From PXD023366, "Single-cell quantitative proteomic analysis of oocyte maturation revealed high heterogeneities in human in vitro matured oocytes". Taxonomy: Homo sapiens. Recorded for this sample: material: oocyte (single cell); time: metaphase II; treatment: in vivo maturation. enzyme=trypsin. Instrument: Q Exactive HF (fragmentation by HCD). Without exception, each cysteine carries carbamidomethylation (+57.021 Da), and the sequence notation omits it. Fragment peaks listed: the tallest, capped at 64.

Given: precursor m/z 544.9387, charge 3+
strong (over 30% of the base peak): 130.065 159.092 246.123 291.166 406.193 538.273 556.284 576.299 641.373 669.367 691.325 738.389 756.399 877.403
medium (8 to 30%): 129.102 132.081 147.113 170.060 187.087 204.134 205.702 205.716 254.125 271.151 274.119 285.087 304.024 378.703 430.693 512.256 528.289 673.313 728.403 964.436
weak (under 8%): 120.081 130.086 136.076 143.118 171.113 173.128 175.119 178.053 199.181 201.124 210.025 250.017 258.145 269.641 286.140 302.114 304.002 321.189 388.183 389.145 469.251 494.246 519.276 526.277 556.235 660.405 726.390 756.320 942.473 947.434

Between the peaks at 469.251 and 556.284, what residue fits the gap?
A difference of 87.033 is observed; it matches serine (S), residue mass 87.032.

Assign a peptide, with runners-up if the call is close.
NRPTSISWDGLDSGK
Match probability: 0.99

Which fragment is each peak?
y1-H2O = 129.10; y1-NH3 = 130.09; int. GL-CO = 143.12; y1 = 147.11; immonium W = 159.09; int. GL = 171.11; int. SI-CO = 173.13; int. SI = 201.12; y2 = 204.13; int. SW-CO = 246.12; b2-NH3 = 254.13; b5-H2O++ = 269.64; b2 = 271.15; int. SW = 274.12; int. PTS = 286.14; y3 = 291.17; int. WD = 302.11; b7++ = 378.70; y4-H2O = 388.18; int. SWD = 389.15; y4 = 406.19; y8-NH3++ = 430.69; b4 = 469.25; y5 = 519.28; a5 = 528.29; b5-H2O = 538.27; b5 = 556.28; y6 = 576.30; a6 = 641.37; b6 = 669.37; y7-H2O = 673.31; y7 = 691.33; a7 = 728.40; b7-H2O = 738.39; b7 = 756.40; y8 = 877.40; b8 = 942.47; y9 = 964.44

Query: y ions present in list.
y1, y2, y3, y4, y5, y6, y7, y8 and y9.

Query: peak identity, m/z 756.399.
For m/z 756.399, the assignment is b7: the first 7 residues (NRPTSIS), charge 1+.